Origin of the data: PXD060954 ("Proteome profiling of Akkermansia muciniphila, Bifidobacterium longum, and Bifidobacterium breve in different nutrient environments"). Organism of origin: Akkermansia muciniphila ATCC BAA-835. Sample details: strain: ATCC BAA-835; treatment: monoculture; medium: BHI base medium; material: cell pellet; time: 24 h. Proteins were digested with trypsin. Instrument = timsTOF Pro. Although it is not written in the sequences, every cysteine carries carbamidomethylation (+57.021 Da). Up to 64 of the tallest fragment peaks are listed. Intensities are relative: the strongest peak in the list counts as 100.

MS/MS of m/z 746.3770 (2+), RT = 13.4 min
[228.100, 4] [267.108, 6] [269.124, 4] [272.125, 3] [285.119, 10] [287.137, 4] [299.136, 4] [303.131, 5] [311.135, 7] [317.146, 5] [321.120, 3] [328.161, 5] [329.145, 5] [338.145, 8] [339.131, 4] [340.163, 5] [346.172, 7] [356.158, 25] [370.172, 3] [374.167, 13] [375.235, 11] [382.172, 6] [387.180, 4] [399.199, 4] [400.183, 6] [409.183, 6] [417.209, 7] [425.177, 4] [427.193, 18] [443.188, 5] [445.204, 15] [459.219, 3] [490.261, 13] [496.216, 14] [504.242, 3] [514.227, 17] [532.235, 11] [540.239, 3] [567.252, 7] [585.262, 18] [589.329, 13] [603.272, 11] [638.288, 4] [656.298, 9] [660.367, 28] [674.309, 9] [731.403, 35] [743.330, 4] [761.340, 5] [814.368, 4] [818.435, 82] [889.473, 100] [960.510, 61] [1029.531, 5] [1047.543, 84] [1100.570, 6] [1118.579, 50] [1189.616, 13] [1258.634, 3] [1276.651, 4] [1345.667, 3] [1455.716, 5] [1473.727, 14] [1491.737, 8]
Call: GASSAASAASAAVDTVR [90%]
Mass error: +4.7 ppm; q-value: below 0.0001; Neutral mass: 1490.739 Da; Order not shown by the fragments: G1-S3, T15-R17
Marked peaks: y9 889.47, y11 1047.54, y8 818.44, y10 960.51, y12 1118.58, y7 731.40, y6 660.37, b5-H2O 356.16, b8-H2O 585.26, b6-H2O 427.19, b7-H2O 514.23, b6 445.20, y4 490.26, b5 374.17, y13 1189.62, y5 589.33, b8 603.27, b7 532.24, y3 375.24, b4-H2O 285.12, b9 674.31, b9-H2O 656.30, precursor 1491.74, a6 417.21, a5 346.17, y12-H2O 1100.57, y11-H2O 1029.53, b4 303.13, b10 761.34, int(ASSA) 317.15, y14 1276.65, b10-H2O 743.33, b11-H2O 814.37, y15-H2O 1345.67, a7 504.24, y14-H2O 1258.63